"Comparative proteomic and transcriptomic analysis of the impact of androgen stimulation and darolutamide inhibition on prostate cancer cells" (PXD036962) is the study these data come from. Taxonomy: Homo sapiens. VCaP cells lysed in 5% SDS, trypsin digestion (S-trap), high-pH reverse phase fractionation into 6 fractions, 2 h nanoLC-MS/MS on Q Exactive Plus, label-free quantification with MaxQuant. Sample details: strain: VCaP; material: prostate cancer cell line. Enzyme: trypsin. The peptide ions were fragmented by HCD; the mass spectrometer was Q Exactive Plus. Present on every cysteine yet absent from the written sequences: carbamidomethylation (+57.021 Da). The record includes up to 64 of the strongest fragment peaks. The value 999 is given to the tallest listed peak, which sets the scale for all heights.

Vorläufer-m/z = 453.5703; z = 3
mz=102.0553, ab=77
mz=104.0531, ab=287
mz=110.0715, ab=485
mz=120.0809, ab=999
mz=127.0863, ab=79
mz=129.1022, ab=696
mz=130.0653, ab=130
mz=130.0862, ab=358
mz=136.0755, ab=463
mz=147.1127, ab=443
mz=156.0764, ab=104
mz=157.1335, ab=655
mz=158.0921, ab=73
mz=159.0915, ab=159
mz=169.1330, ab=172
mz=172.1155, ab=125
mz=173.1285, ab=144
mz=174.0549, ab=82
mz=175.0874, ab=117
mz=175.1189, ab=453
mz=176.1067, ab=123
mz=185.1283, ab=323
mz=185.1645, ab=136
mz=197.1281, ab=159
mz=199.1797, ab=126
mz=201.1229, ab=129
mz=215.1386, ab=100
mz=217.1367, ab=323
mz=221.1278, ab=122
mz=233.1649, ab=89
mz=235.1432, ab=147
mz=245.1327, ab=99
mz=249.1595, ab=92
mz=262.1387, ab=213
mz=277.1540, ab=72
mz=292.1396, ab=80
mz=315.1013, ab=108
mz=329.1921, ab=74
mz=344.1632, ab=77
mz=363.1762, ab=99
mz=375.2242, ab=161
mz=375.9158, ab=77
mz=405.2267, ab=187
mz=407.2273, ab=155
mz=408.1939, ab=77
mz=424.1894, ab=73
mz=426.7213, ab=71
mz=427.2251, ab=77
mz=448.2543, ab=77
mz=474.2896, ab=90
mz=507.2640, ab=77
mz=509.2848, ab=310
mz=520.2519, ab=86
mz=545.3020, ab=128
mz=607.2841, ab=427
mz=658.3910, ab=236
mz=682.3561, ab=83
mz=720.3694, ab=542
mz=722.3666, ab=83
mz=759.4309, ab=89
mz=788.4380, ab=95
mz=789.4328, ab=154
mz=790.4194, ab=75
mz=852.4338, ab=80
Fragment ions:
147.1127  y1 +K
509.2848  y5
852.4338  y8 +PVM[+15.9949]
426.7213  y8++
245.1327  b2 +ML
408.1939  b3 +Y
507.2640  b4 +V
129.1022  y1-H2O
130.0862  y1-NH3
201.1229  y2-NH3
788.4380  y8-CH4SO
217.1367  a2
292.1396  internal PGH
344.1632  internal PVM[+15.9949]
363.1762  internal PGHA
104.0531  Imm-M
110.0715  Imm-H
136.0755  Imm-Y
427.2251  y8++ iso1
Best candidate: MLYVPVM[+15.9949]PGHAK
Confidence: good, 90%
Modified residues: oxidation on M7
Elemental formula: C62H99N15O15S2
Theoretical neutral mass: 1357.6886 Da
Precursor mass error: +0.3 ppm
Backbone bonds with an ion: 5 of 11
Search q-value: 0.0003
Taxon: Homo sapiens
Neutral mass: 1357.689 Da
Residues whose order the peaks leave open: M1-L2, P5-M7, P8-A11
Likely co-fragmented peptide: ALLSDMVR, 2+, precursor 452.75. Ions: y1 175.1189, b2 185.1283, y3 405.2267, y4 520.2519, y5 607.2841, y6 720.3694